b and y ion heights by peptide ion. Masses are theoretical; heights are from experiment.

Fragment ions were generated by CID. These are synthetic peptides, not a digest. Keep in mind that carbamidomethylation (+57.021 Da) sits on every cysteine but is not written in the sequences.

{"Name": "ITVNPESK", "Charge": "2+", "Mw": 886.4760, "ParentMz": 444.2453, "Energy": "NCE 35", "masses": [147.113, 215.139, 234.145, 314.207, 337.179, 363.187, 387.703, 428.250, 460.240, 525.303, 574.283, 654.346, 673.352, 741.378, 774.399], "heights": [6, 300, 57, 7, 34, 3, 24, 93, 140, 1, 230, 51, 1000, 6, 196], "label": ["y(1)", "b(2)", "y(2)", "b(3)", "y(6)++", "y(3)", "y(7)++", "b(4)", "y(4)", "b(5)", "y(5)", "b(6)", "y(6)", "b(7)", "y(7)"]}

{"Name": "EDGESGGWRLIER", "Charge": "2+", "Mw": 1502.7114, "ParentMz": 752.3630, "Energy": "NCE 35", "masses": [245.077, 302.098, 304.162, 417.246, 431.141, 436.759, 465.269, 487.702, 493.780, 518.173, 530.330, 537.296, 544.244, 575.194, 601.817, 630.328, 632.216, 665.307, 686.431, 687.842, 818.295, 872.510, 929.532, 974.396, 986.553, 1073.585, 1087.480, 1200.564, 1202.628, 1259.649, 1329.607, 1374.676], "heights": [1, 5, 7, 8, 2, 3, 8, 1, 13, 3, 30, 197, 4, 2, 5, 1000, 10, 2, 4, 131, 1, 3, 3, 14, 4, 1, 8, 19, 1, 1, 58, 1], "label": ["b(2)", "b(3)", "y(2)", "y(3)", "b(4)", "y(6)++", "y(7)++", "b(9)++", "y(8)++", "b(5)", "y(4)", "y(9)++", "b(10)++", "b(6)", "y(10)++", "y(11)++", "b(7)", "b(12)++", "y(5)", "y(12)++", "b(8)", "y(6)", "y(7)", "b(9)", "y(8)", "y(9)", "b(10)", "b(11)", "y(10)", "y(11)", "b(12)", "y(12)"]}

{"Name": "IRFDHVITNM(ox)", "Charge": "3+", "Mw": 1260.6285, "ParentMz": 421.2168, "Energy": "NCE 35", "masses": [166.053, 209.134, 266.648, 270.192, 280.096, 335.177, 381.144, 384.711, 441.253, 491.777, 494.228, 496.729, 532.288, 593.296, 669.347, 730.355, 768.415, 881.499, 982.547], "heights": [368, 1, 11, 14, 73, 307, 64, 1000, 934, 823, 47, 10, 59, 41, 90, 3, 49, 10, 1], "label": ["y(1)", "b(3)++", "b(4)++", "b(2)", "y(2)", "b(5)++", "y(3)", "b(6)++", "b(7)++", "b(8)++", "y(4)", "y(8)++", "b(4)", "y(5)", "b(5)", "y(6)", "b(6)", "b(7)", "b(8)"]}

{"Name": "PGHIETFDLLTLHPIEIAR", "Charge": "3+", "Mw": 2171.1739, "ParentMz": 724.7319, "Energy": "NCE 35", "masses": [246.156, 292.140, 301.187, 318.161, 349.713, 359.240, 391.695, 405.224, 418.243, 449.209, 474.785, 505.751, 525.309, 534.267, 562.293, 601.367, 635.315, 638.393, 669.359, 695.906, 698.420, 737.888, 769.440, 782.383, 786.414, 819.964, 835.478, 842.956, 884.486, 897.410, 907.478, 941.028, 948.562, 964.020, 999.538, 1009.557, 1010.494, 1049.610, 1123.578, 1162.694, 1224.626, 1275.778, 1337.710, 1390.805, 1474.769], "heights": [4, 124, 8, 6, 49, 46, 16, 133, 101, 33, 39, 30, 100, 92, 53, 45, 81, 152, 57, 408, 1000, 105, 137, 44, 39, 248, 419, 23, 707, 137, 100, 542, 84, 30, 71, 76, 75, 109, 61, 23, 51, 11, 77, 6, 4], "label": ["y(2)", "b(3)", "y(5)++", "b(6)++", "y(6)++", "y(3)", "b(7)++", "b(4)", "y(7)++", "b(8)++", "y(8)++", "b(9)++", "y(9)++", "b(5)", "b(10)++", "y(5)", "b(6)", "y(11)++", "b(12)++", "y(12)++", "y(6)", "b(13)++", "y(13)++", "b(7)", "b(14)++", "y(14)++", "y(7)", "b(15)++", "y(15)++", "b(8)", "b(16)++", "y(16)++", "y(8)", "b(17)++", "b(18)++", "y(17)++", "b(9)", "y(9)", "b(10)", "y(10)", "b(11)", "y(11)", "b(12)", "y(12)", "b(13)"]}

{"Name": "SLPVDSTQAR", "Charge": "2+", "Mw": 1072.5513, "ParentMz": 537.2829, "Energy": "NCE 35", "masses": [175.119, 201.123, 246.156, 298.176, 339.164, 374.215, 388.698, 397.245, 437.225, 475.262, 493.767, 512.271, 562.294, 599.304, 677.321, 700.351, 776.390, 828.410, 873.442, 899.447, 986.527], "heights": [2, 18, 5, 3, 1, 7, 1, 7, 1000, 11, 3, 12, 22, 6, 20, 5, 7, 6, 97, 4, 1], "label": ["y(1)", "b(2)", "y(2)", "b(3)", "y(6)++", "y(3)", "y(7)++", "b(4)", "y(8)++", "y(4)", "y(9)++", "b(5)", "y(5)", "b(6)", "y(6)", "b(7)", "y(7)", "b(8)", "y(8)", "b(9)", "y(9)"]}

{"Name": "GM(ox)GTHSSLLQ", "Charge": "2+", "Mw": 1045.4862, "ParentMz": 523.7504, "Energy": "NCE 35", "masses": [147.076, 205.064, 250.600, 260.160, 262.086, 294.116, 337.632, 363.133, 373.245, 393.211, 394.174, 450.716, 460.277, 495.240, 500.192, 547.309, 587.224, 674.256, 684.367, 785.415, 787.340, 842.437, 900.424], "heights": [4, 9, 1, 137, 4, 1, 1, 3, 15, 6, 6, 89, 12, 16, 34, 16, 11, 28, 12, 8, 278, 46, 1000], "label": ["y(1)", "b(2)", "b(5)++", "y(2)", "b(3)", "b(6)++", "b(7)++", "b(4)", "y(3)", "y(7)++", "b(8)++", "b(9)++", "y(4)", "y(9)++", "b(5)", "y(5)", "b(6)", "b(7)", "y(6)", "y(7)", "b(8)", "y(8)", "b(9)"]}

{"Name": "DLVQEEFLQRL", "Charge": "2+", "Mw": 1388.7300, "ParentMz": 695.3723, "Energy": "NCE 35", "masses": [229.118, 288.203, 328.187, 403.232, 416.262, 456.245, 529.346, 531.783, 581.317, 585.288, 629.825, 637.859, 676.414, 714.330, 805.457, 861.399, 934.499, 974.483, 1062.558, 1102.542, 1161.626, 1258.643, 1274.710], "heights": [20, 77, 35, 1, 90, 12, 76, 37, 97, 34, 1000, 5, 63, 37, 63, 60, 75, 102, 78, 93, 7, 5, 1], "label": ["b(2)", "y(2)", "b(3)", "y(6)++", "y(3)", "b(4)", "y(4)", "y(8)++", "y(9)++", "b(5)", "b(10)++", "y(10)++", "y(5)", "b(6)", "y(6)", "b(7)", "y(7)", "b(8)", "y(8)", "b(9)", "y(9)", "b(10)", "y(10)"]}

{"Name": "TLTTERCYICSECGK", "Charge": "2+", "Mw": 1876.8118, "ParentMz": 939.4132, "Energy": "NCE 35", "masses": [316.187, 364.165, 417.234, 427.181, 431.708, 493.208, 513.240, 546.277, 580.240, 588.728, 666.778, 693.313, 702.378, 731.300, 740.270, 757.834, 781.823, 832.347, 837.850, 853.354, 862.409, 866.360, 888.889, 1016.418, 1025.472, 1138.556, 1176.448, 1298.587, 1332.549, 1385.619, 1461.592, 1514.661, 1562.640, 1663.687, 1674.692, 1731.714], "heights": [10, 252, 1, 3, 1, 65, 6, 11, 253, 1, 155, 9, 106, 35, 624, 15, 116, 329, 13, 217, 86, 21, 32, 98, 260, 1000, 144, 350, 150, 178, 42, 619, 44, 47, 167, 111], "label": ["b(3)", "y(3)", "b(4)", "y(7)++", "b(7)++", "y(4)", "b(8)++", "b(5)", "y(5)", "y(9)++", "y(10)++", "b(11)++", "b(6)", "y(11)++", "y(6)", "b(12)++", "y(12)++", "y(13)++", "b(13)++", "y(7)", "b(7)", "b(14)++", "y(14)++", "y(8)", "b(8)", "b(9)", "y(9)", "b(10)", "y(10)", "b(11)", "y(11)", "b(12)", "y(12)", "y(13)", "b(13)", "b(14)"]}

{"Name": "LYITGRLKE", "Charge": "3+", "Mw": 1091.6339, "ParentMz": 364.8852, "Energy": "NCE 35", "masses": [148.060, 195.123, 273.174, 276.155, 277.155, 301.685, 352.208, 389.239, 390.239, 408.751, 409.250, 490.282, 491.286, 545.341, 548.308, 602.362, 703.410, 704.409, 817.493], "heights": [81, 9, 7, 20, 151, 11, 98, 6, 5, 1000, 1000, 238, 165, 8, 1, 5, 7, 3, 1], "label": ["y(1)", "y(3)++", "y(4)++", "y(2)", "b(2)", "y(5)++", "y(6)++", "y(3)", "b(3)", "y(7)++", "b(7)++", "y(8)++", "b(4)", "y(4)", "b(5)", "y(5)", "y(6)", "b(6)", "b(7)"]}

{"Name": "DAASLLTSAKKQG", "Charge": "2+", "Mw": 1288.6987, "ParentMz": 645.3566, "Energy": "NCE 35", "masses": [187.071, 204.098, 258.108, 332.193, 345.140, 360.206, 458.225, 460.288, 473.290, 516.806, 531.325, 543.811, 552.325, 571.309, 587.843, 607.841, 618.357, 672.356, 719.405, 759.388, 830.425, 832.489, 945.573, 958.520, 1032.605, 1086.615, 1103.642, 1174.679, 1214.674], "heights": [53, 57, 51, 172, 82, 36, 177, 147, 77, 285, 309, 322, 489, 258, 809, 1000, 575, 64, 720, 93, 96, 580, 179, 51, 102, 401, 21, 2, 2], "label": ["b(2)", "y(2)", "b(3)", "y(3)", "b(4)", "y(7)++", "b(5)", "y(4)", "y(9)++", "y(10)++", "y(5)", "b(11)++", "y(11)++", "b(6)", "y(12)++", "b(12)++", "y(6)", "b(7)", "y(7)", "b(8)", "b(9)", "y(8)", "y(9)", "b(10)", "y(10)", "b(11)", "y(11)", "y(12)", "b(12)"]}